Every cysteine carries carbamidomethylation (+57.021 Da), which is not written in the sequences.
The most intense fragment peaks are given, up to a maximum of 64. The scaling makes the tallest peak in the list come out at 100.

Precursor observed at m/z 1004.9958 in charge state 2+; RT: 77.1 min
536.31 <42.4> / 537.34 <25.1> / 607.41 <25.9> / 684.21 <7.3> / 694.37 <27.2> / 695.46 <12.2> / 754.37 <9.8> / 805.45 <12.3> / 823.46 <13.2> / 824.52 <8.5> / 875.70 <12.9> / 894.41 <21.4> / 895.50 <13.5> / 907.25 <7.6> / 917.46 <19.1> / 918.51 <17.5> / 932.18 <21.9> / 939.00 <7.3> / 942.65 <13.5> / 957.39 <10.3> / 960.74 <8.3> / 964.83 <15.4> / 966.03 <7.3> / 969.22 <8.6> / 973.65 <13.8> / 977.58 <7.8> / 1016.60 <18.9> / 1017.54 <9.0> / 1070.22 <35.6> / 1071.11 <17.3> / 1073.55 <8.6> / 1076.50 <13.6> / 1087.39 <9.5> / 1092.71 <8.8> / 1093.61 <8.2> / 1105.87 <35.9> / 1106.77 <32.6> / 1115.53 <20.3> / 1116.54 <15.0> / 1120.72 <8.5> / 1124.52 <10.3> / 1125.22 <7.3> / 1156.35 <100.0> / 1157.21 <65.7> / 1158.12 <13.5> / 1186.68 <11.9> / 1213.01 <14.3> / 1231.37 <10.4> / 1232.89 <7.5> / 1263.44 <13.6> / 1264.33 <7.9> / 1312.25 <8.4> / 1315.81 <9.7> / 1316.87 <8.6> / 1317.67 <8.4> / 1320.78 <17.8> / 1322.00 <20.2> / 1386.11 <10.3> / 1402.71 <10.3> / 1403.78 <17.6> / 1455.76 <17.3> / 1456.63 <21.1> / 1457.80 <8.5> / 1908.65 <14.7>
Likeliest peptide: [+27.9949]-SIAEDPLYVVAESAPYTR [long shot]
Measured neutral mass: 2007.977 Da
Ions assigned:
* 536.31 = y4
* 607.41 = y5
* 694.37 = y6
* 823.46 = y7
* 894.41 = y8
* 1092.71 = y10
* 754.37 = b7
* 917.46 = b8
* 1016.60 = b9
* 1115.53 = b10
* 1186.68 = b11
* 1315.81 = b12
* 1402.71 = b13
* 805.45 = y7-18
* 1455.76 = b14-18
* 695.46 = y6 isotope
* 824.52 = y7 isotope
* 895.50 = y8 isotope
* 1017.54 = b9 isotope
* 1116.54 = b10 isotope
* 1316.87 = b12 isotope

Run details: Sample organism: Trypanosoma cruzi Dm28c. The sample: strain: Dm28c; genotype: wild type. Protease: trypsin. Tandem mass spectra were obtained on LTQ Orbitrap XL ETD. Fragment m/z values are accurate only to about 0.5.